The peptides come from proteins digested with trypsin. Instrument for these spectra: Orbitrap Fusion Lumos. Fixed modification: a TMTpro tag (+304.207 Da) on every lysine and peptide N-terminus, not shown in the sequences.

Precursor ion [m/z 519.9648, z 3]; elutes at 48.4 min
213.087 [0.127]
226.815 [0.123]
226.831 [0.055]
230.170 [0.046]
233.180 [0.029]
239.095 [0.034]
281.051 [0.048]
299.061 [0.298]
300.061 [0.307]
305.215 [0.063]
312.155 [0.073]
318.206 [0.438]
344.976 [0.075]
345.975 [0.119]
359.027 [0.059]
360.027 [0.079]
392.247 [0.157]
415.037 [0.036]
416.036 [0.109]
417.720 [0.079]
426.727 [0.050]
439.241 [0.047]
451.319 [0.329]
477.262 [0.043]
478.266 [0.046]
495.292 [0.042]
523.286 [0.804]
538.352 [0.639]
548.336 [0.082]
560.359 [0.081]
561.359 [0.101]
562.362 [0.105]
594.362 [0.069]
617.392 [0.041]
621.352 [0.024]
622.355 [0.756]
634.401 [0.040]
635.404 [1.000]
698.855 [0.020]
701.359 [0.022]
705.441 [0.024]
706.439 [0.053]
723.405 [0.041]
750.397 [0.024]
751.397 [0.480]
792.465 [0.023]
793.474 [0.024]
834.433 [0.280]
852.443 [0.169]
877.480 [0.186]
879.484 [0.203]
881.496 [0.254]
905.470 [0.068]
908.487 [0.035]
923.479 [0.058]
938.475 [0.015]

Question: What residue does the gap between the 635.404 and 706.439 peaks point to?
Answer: A difference of 71.035 is observed; it matches alanine (A), residue mass 71.037.

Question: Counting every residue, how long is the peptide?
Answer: Number of residues: 9.

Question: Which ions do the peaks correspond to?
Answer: 451.319 -> y1+ +K, 538.352 -> y2+ +S, 635.404 -> y3+ +P, 318.206 -> y3++, 706.439 -> y4+ +A, 392.247 -> b1+ +S, 523.286 -> b2+ +M, 622.355 -> b3+ +V, 751.397 -> b4+ +E, 852.443 -> b5+ +T, 923.479 -> b6+ +A, 617.392 -> y3-H2O+, 834.433 -> b5-H2O+, 905.470 -> b6-H2O+, 495.292 -> a2+, 594.362 -> a3+, 723.405 -> a4+, 305.215 -> cleaved tag

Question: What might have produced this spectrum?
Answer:
* SMVETAPSK | 99%

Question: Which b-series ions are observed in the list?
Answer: b1, b2, b3, b4, b5 and b6.

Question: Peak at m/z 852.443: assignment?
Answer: Ion b5+ is the peak at m/z 852.443: the first 5 residues (SMVET), charge 1+.